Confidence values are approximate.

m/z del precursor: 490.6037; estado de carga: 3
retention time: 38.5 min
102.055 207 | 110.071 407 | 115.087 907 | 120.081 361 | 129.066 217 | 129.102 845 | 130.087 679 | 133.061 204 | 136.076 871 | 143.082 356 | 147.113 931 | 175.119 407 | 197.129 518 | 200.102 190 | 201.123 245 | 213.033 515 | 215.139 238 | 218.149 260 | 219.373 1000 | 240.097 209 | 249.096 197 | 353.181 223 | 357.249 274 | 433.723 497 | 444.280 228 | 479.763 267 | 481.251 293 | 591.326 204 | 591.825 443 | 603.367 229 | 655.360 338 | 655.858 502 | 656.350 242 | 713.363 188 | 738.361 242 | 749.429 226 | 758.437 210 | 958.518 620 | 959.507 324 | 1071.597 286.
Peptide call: AAQQLAEK(cam)ESPIK
Match confidence: moderate
Alternatives: AAQQLAEKE(cam)SPIK, very low
Localization is not certain.
Precursor neutral mass: 1468.789 Da
Explained peaks (first sequence): y1 (147.113), y3 (357.249), y4 (444.280), y6 (758.437), y8 (958.518), y8++ (479.763), y9 (1071.597), b2 (143.082), y1-H2O (129.102), y1-NH3 (130.087), y10-H2O++ (591.326), y10-NH3++ (591.825), y11-H2O++ (655.360), a2 (115.087), int. AQ (200.102), imm. E (102.055), y11-H2O++ isotope (655.858)

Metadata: The sample derives from Drosophila melanogaster. The sample: material: flight muscle. Proteins were cut into peptides with trypsin. MS/MS on Q Exactive HF, fragmentation by HCD.